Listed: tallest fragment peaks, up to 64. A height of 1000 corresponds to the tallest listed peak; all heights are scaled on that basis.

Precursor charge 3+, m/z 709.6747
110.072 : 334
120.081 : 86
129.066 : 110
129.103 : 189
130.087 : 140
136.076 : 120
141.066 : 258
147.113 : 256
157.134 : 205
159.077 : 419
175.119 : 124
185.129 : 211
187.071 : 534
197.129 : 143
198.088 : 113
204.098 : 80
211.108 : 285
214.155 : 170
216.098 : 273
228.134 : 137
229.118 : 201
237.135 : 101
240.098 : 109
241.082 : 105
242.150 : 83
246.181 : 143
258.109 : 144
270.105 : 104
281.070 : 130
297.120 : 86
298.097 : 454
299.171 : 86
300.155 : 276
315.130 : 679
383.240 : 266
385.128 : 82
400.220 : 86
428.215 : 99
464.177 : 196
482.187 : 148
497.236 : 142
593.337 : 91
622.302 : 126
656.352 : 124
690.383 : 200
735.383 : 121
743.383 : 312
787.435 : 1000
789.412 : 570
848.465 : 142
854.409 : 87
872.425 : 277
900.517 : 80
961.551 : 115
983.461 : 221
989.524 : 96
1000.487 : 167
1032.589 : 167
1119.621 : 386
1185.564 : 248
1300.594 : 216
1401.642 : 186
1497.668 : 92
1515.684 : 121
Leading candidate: GEQIALNTDGQQESSWHVK
Reliability: firm
Mods: none
Elemental formula: C90H139N27O33
Calculated mass: 2126.0029 Da
Matched intensity: 53%
Bonds covered: 14 of 18
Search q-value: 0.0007
Source protein: DNA-directed RNA polymerase III subunit RPC5 (LOC118264291, A0A2H1VIS8)
Location: 75-93
Species: Spodoptera frugiperda
Order not shown by the fragments: G1-E2, A5-L6, G10-Q11, S15-W16
Fragment matches: [(147.113, "y1 +K"), (246.181, "y2 +V"), (383.240, "y3 +H"), (656.352, "y5 +SW"), (743.383, "y6 +S"), (872.425, "y7 +E"), (1000.487, "y8 +Q"), (1185.564, "y10 +GQ"), (1300.594, "y11 +D"), (1401.642, "y12 +T"), (1515.684, "y13 +N"), (187.071, "b2 +GE"), (315.130, "b3 +Q"), (428.215, "b4 +I"), (129.103, "y1-H2O"), (130.087, "y1-NH3"), (854.409, "y7-H2O"), (983.461, "y8-NH3"), (1497.668, "y13-H2O"), (297.120, "b3-H2O"), (159.077, "a2"), (400.220, "a4"), (157.134, "int. IA-CO"), (185.129, "int. IA"), (198.088, "int. NT-H2O"), (214.155, "int. QI-CO"), (216.098, "int. NT"), (228.134, "int. LN"), (237.135, "int. HV"), (240.098, "int. EQ-H2O"), (242.150, "int. QI"), (258.109, "int. EQ"), (299.171, "int. ALN"), (110.072, "Imm-H")]

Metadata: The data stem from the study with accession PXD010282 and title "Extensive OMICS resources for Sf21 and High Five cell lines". Species in the dataset: Spodoptera frugiperda and Trichoplusia ni. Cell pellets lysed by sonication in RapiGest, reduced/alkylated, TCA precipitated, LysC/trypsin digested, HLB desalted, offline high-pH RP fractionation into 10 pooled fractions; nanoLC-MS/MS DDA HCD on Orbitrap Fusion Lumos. Digestion enzyme: trypsin. Note that fragments of known charge are reported as if singly charged.